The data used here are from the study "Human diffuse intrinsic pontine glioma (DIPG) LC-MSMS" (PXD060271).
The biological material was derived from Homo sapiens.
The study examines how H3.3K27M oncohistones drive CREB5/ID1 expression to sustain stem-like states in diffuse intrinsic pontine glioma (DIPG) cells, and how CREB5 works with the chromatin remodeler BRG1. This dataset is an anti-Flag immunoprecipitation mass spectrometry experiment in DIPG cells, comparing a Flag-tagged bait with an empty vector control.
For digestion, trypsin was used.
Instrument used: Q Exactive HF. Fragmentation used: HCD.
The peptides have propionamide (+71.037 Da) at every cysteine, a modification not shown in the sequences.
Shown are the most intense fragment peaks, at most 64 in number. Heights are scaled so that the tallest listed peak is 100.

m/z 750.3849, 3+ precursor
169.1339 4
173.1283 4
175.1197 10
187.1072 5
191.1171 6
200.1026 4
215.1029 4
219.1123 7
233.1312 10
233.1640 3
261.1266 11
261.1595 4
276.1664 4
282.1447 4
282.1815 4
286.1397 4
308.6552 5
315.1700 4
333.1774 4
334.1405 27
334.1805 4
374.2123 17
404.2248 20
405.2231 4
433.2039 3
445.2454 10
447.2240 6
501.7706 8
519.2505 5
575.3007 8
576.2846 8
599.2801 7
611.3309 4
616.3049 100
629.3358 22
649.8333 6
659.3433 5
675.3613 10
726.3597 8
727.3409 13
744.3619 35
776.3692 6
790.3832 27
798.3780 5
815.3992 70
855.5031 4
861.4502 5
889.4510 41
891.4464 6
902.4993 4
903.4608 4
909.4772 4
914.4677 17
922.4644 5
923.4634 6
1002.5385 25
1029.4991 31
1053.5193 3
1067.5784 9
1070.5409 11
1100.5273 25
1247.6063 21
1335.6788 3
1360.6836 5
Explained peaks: y1 +R at 175.1197, y2 +T at 276.1664, y3 +Q at 404.2248, y4 +D at 519.2505, y5 +P at 616.3049, y5++ at 308.6552, y6 +Q at 744.3619, y7 +A at 815.3992, y8 +V at 914.4677, y9 +D at 1029.4991, y10 +A at 1100.5273, y11 +F at 1247.6063, y12 +I at 1360.6836, b2 +M(ox)L at 261.1266, b3 +I at 374.2123, b4 +A at 445.2454, b5 +M at 576.2846, b6 +V at 675.3613, b7 +D at 790.3832, b8 +V at 889.4510, b9 +I at 1002.5385, b12 +FAD at 1335.6788, y5-NH3 at 599.2801, y6-H2O at 726.3597, y6-NH3 at 727.3409, y7-NH3 at 798.3780, a2 at 233.1312, int VD-CO at 187.1072, int FA-CO at 191.1171, int AQ at 200.1026, int VD at 215.1029, int FA at 219.1123, int IF-CO at 233.1640, int IF at 261.1595, int ADV at 286.1397, int FAD at 334.1405, int IFAD at 447.2240
Best candidate: M(ox)LIAMVDVIFADVAQPDQTR, almost certain
Molecular formula: C98H161N25O31S2
Calculated mass: 2248.1232 Da
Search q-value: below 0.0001
Precursor neutral mass: 2248.133 Da
Order not fixed by the main ion series: M1-L2